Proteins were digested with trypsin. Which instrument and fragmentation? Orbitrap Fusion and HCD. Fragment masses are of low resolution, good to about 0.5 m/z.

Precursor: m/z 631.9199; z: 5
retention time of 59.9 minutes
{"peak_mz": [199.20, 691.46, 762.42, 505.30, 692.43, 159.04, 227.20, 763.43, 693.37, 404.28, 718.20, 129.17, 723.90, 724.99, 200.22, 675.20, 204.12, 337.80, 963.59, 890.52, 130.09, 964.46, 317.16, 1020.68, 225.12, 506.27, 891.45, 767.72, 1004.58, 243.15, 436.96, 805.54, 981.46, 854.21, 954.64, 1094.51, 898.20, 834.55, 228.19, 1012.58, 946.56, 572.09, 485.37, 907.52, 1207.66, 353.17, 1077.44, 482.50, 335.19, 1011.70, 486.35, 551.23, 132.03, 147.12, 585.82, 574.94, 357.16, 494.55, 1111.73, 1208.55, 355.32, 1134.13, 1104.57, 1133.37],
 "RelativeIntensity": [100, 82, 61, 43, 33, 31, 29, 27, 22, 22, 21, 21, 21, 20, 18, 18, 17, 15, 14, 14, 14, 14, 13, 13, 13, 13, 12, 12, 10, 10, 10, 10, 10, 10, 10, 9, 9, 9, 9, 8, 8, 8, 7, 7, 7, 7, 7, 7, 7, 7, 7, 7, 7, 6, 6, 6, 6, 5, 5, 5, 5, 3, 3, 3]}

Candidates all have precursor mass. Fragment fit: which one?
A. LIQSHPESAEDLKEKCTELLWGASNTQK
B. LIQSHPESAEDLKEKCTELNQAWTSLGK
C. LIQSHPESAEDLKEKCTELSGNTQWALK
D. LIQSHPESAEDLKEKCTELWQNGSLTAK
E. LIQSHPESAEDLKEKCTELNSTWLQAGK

Which one? B, LIQSHPESAEDLKEKCTELNQAWTSLGK.

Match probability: 0.99
Assignments: 199.20 [a2]; 691.46 [y6]; 762.42 [y7]; 505.30 [y5]; 692.43 [y6 M+1]; 159.04 [imm. W]; 227.20 [b2]; 763.43 [y7 M+1]; 404.28 [y4]; 718.20 [b19(3+)]; 129.17 [y1-18]; 204.12 [y2]; 963.59 [b9]; 890.52 [y8]; 317.16 [y3]; 506.27 [y5 M+1]; 1004.58 [y9]; 805.54 [b7]; 946.56 [b17-18(2+) or b9-17]; 1207.66 [b11]; 482.50 [b9(2+)]; 147.12 [y1]; 1208.55 [b11 M+1]; 355.32 [b3]